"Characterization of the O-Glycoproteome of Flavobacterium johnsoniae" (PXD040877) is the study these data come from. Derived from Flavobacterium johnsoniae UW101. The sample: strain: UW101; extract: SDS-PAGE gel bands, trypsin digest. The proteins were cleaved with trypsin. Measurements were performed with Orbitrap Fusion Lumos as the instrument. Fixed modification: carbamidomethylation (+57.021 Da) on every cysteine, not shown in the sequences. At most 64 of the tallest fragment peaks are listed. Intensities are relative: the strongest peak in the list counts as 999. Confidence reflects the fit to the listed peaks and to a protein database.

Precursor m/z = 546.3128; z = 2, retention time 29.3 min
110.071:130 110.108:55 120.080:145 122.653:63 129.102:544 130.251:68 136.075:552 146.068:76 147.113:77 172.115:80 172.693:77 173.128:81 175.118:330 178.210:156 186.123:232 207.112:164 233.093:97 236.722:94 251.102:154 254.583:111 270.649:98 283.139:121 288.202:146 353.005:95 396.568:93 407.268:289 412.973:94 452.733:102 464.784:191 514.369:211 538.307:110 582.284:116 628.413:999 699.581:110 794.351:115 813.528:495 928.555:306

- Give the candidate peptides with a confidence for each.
  YDGKNLLLR
Match confidence: confident, 99%

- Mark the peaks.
  136.075: Imm-Y, 175.118: y1, 186.123: internal GK, 251.102: a2, 288.202: y2, 407.268: y7++, 464.784: y8++, 514.369: y4, 628.413: y5, 813.528: y7, 928.555: y8

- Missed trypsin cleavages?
  n = 1; after K4.

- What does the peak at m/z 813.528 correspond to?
  m/z 813.528 is y7: the last 7 residues (GKNLLLR), charge 1+.

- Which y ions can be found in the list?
  y1, y2, y4, y5, y7 and y8.

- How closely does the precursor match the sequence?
  Calculated m/z 546.3140 implies an error of -2.2 ppm.